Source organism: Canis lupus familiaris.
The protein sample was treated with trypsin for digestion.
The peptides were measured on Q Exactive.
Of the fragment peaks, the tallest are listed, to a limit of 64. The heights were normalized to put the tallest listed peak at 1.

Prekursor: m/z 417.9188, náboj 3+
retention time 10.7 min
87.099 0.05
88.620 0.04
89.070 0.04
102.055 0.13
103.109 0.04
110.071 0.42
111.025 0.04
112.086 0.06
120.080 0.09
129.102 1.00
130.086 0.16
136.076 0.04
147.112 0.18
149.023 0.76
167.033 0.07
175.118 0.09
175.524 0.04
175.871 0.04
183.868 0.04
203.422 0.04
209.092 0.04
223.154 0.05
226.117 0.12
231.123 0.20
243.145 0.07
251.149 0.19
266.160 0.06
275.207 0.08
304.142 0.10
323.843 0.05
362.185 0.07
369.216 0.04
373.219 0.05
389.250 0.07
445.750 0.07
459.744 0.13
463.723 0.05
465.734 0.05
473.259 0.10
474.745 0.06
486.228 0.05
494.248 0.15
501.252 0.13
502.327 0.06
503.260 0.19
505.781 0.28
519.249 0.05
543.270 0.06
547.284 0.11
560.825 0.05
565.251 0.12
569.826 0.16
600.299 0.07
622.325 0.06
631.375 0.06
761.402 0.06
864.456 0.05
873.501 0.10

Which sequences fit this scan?
IKHLEELNKK (prob. 0.99)

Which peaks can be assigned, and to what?
147.112 y1 | 275.207 y2 | 389.250 y3 | 502.327 y4 | 631.375 y5 | 873.501 y7 | 505.781 y8++ | 569.826 y9++ | 129.102 y1-H2O | 130.086 y1-NH3 | 560.825 y9-H2O++ | 102.055 imm(E) | 110.071 imm(H)

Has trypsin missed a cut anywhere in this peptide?
Yes, 2; the enzyme did not cut after K2 and K9.

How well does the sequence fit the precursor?
Theoretical m/z = 417.9188, thus error = -0.1 ppm.

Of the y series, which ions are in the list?
y1, y2, y3, y4, y5, y7, y8 and y9.

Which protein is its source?
Golgin A3 (GOLGA3, A0A8C0PBI3), residues 1090 to 1099.